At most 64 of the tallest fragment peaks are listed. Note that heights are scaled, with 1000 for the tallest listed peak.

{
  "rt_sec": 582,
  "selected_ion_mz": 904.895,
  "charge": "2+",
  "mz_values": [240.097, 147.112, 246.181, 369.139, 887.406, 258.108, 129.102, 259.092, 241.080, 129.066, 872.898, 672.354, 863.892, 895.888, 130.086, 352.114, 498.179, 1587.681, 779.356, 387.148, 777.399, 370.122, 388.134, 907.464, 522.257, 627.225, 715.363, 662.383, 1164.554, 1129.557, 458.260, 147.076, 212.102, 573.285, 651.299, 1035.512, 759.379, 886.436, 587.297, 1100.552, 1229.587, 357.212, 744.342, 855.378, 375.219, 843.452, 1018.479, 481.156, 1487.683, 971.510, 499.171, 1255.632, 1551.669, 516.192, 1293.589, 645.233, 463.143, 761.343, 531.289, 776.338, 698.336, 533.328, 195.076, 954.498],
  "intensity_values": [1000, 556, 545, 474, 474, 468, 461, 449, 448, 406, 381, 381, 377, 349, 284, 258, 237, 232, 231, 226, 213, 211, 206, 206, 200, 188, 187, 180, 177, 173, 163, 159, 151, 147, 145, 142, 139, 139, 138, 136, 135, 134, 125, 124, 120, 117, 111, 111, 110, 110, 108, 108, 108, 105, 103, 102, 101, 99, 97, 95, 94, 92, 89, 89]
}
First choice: EQEEEEQKQEM[Oxidation]EVK
Confidence: very high, 99%
Monoisotopic mass: 1807.7782 Da
Share of listed intensity explained: 70%
Taxon: Homo sapiens
Observed mass: 1807.775 Da
Stretches of unproven order: E1-Q2
Assigned peaks: y1-H2O+ = 129.102; y1-NH3+ = 130.086; y1+ = 147.112; b2-H2O+ = 240.097; b2-NH3+ = 241.080; y2+ = 246.181; b2+ = 258.108; int EE = 259.092; y3-H2O+ = 357.212; b3-H2O+ = 369.139; b3-NH3+ = 370.122; y3+ = 375.219; b3+ = 387.148; int EEE = 388.134; y4-CH4SO+ = 458.260; b4-H2O+ = 498.179; b4-NH3+ = 499.171; b4+ = 516.192; y4+ = 522.257; y5-CH4SO+ = 587.297; b5-H2O+ = 627.225; b5+ = 645.233; y5+ = 651.299; y6-CH4SO+ = 715.363; y12-CH4SO++ = 744.342; y6-H2O+ = 761.343; y12++ = 776.338; y6+ = 779.356; y7-CH4SO+ = 843.452; prec-CH4SO++ = 872.898; prec-H2O++ = 895.888; y7+ = 907.464; y8-CH4SO+ = 971.510; y8-NH3+ = 1018.479; y8+ = 1035.512; y9-CH4SO+ = 1100.552; y9+ = 1164.554; y10-CH4SO+ = 1229.587; y10+ = 1293.589; y12-CH4SO+ = 1487.683; y12+ = 1551.669

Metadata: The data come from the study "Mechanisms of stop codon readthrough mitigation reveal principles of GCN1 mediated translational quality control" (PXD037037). Organisms in this study: Caenorhabditis elegans and Homo sapiens. Digest: trypsin. Instrument used: Q Exactive HF. Fragmentation used: HCD.